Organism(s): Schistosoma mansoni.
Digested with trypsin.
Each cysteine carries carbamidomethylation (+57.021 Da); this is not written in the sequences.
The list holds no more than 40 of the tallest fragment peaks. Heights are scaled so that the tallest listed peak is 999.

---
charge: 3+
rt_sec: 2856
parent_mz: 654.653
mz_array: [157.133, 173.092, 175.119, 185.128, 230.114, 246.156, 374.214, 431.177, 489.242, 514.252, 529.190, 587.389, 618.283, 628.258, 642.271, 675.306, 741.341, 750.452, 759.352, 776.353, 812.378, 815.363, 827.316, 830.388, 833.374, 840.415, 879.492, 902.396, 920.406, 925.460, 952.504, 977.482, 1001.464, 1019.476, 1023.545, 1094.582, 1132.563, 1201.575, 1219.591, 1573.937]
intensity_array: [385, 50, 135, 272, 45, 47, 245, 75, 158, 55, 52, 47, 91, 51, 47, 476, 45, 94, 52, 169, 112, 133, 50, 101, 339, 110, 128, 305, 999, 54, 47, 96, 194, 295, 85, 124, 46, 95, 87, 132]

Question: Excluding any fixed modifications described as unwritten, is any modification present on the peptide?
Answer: Modifications to report: none.

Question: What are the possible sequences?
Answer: ALVDDTQSLVSGTGEDQAR
How sure: very strong

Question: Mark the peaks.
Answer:
920.406	y9
675.306	y6
157.133	a2
833.374	y8
902.396	y9-H2O
1019.476	y10
185.128	b2
374.214	y3
1001.464	y10-H2O
776.353	y7
489.242	y4
175.119	y1
815.363	y8-H2O
812.378	b8-H2O
830.388	b8
1201.575	y12-H2O
618.283	y5
1219.591	y12
431.177	internal-VDDT
514.252	b5
925.460	b9-H2O
246.156	y2
1132.563	y11
230.114	internal-TQ
Likely also present: LTSQEYVSIIR (2+, m/z 654.86): y5 587.389, y6 750.452, y7 879.492, y9 1094.582